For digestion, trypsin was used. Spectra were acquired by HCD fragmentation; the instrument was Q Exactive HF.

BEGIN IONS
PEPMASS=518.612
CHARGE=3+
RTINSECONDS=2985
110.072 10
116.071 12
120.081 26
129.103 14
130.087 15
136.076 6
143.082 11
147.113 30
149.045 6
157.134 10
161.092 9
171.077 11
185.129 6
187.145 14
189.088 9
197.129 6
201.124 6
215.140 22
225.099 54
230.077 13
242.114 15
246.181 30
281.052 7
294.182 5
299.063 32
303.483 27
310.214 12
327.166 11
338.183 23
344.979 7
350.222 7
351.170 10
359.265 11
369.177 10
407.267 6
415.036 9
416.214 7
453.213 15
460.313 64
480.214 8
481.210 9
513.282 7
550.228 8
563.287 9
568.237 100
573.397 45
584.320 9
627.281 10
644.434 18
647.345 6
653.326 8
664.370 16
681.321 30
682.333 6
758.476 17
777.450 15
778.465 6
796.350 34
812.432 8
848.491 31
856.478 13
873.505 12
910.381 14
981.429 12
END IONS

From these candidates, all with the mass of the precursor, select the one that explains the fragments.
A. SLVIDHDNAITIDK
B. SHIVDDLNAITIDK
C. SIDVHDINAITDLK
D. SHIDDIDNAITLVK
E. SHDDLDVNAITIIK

D. Tally of matched b and y ions: 2 for A, 3 for B, 2 for C, 15 for D and 4 for E.

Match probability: 99%
Matched peaks: {"110.072": "Imm-H", "129.103": "y1-H2O", "130.087": "y1-NH3", "147.113": "y1", "157.134": "internal AI-CO", "185.129": "internal AI", "187.145": "internal IT-CO", "197.129": "internal IT-H2O", "215.140": "internal IT", "225.099": "b2", "230.077": "internal DN", "246.181": "y2", "338.183": "b3", "359.265": "y3", "453.213": "b4", "460.313": "y4", "550.228": "b5-H2O", "568.237": "b5", "573.397": "y5", "644.434": "y6", "653.326": "a6", "681.321": "b6", "758.476": "y7", "796.350": "b7", "856.478": "y8-NH3", "873.505": "y8", "981.429": "b9"}